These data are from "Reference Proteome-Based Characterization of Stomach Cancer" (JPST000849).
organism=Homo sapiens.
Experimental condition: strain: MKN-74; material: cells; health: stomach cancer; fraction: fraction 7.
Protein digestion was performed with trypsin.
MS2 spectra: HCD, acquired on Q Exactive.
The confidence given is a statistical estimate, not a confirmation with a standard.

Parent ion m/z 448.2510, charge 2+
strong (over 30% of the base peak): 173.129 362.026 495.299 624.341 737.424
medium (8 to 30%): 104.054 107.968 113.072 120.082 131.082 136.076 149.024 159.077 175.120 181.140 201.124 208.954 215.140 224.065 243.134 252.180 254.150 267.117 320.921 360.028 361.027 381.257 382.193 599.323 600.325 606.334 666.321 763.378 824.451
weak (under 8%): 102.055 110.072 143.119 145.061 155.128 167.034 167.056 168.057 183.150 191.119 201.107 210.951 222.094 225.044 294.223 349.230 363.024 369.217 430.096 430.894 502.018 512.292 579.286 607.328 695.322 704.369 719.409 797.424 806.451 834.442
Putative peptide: ASLENSLR(+6)
Reliability: near certain, 99%
Competing matches: none
Precursor mass error: +0.9 ppm
Intensity explained: 40%
Bonds covered: 7 of 7
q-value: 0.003
Protein's organism: Homo sapiens
Assigned peaks: 181.140 = y1; 294.223 = y2; 381.257 = y3; 495.299 = y4; 624.341 = y5; 737.424 = y6; 369.217 = y6^2; 824.451 = y7; 159.077 = b2; 606.334 = y5-H2O; 719.409 = y6-H2O; 806.451 = y7-H2O; 254.150 = b3-H2O; 131.082 = a2; 102.055 = E immonium